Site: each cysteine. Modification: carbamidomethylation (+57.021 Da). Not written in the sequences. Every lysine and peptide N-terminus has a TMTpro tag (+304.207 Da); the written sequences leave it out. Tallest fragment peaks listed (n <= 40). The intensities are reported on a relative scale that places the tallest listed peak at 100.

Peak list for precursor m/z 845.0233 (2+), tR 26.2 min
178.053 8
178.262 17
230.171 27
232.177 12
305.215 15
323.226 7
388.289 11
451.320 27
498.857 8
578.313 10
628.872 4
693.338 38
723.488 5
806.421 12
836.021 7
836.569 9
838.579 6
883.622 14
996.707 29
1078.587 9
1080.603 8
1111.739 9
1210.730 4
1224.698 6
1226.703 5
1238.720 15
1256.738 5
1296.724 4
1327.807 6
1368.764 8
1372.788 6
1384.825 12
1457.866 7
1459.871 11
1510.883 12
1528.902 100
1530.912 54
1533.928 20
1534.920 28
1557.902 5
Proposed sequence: GSEDLKK, probability 99%
Molecular formula: C56[13C]21H132N12[15N]6O22 | Error: +1.8 ppm | Share of listed intensity explained: 31% | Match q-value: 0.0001 | Precursor neutral mass: 1688.032 Da
Ion assignments: {"intact tag": 305.215, "y_1": 451.320, "b_3": 578.313, "b_4": 693.338, "b_5": 806.421, "parent-H2O²⁺": 836.021, "y_2": 883.622, "y_3": 996.707, "y_4": 1111.739, "a_6": 1210.730, "b_6": 1238.720, "y_6": 1327.807}

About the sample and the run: Taxonomy: Mus musculus. Experimental condition: material: heart. Digest: trypsin. These are HCD spectra acquired on Orbitrap Fusion Lumos.